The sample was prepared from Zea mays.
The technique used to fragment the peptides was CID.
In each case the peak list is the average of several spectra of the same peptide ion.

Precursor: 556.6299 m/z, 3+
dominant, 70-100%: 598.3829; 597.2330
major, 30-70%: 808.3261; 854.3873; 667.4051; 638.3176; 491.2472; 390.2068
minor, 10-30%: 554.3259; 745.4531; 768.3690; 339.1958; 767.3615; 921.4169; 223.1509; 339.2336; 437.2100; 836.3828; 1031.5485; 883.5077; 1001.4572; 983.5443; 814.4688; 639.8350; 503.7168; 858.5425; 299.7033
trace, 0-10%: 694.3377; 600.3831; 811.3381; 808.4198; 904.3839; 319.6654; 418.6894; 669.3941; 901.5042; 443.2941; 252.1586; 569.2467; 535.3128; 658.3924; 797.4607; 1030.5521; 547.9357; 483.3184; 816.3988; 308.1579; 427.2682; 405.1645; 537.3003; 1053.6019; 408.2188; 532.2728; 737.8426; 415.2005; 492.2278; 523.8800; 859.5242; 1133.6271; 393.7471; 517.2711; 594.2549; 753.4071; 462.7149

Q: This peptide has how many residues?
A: Length: 15 residues.

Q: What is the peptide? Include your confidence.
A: KPLSQIFSEFTGGTR
Confidence: secure

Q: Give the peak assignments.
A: y8 = 854.3873; b6 = 667.4051; y6 = 638.3176; y5 = 491.2472; y4 = 390.2068; b5 = 554.3259; y7 = 767.3615; b3 = 339.2336; y8-H2O = 836.3828; b8-H2O = 883.5077; y9 = 1001.4572; b7 = 814.4688; b11 2+ = 639.8350; y6 2+ = 319.6654; y8-H2O 2+ = 418.6894; b8 = 901.5042; b7-NH3 = 797.4607; b9 = 1030.5521; b5-NH3 = 537.3003; y9-H2O 2+ = 492.2278

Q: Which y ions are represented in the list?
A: y4, y5, y6, y7, y8 and y9.

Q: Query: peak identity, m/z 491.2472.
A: Assignment for m/z 491.2472: y5, i.e. the last 5 residues (TGGTR), charge 1+.

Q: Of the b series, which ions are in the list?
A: b3, b5, b6, b7, b8, b9 and b11.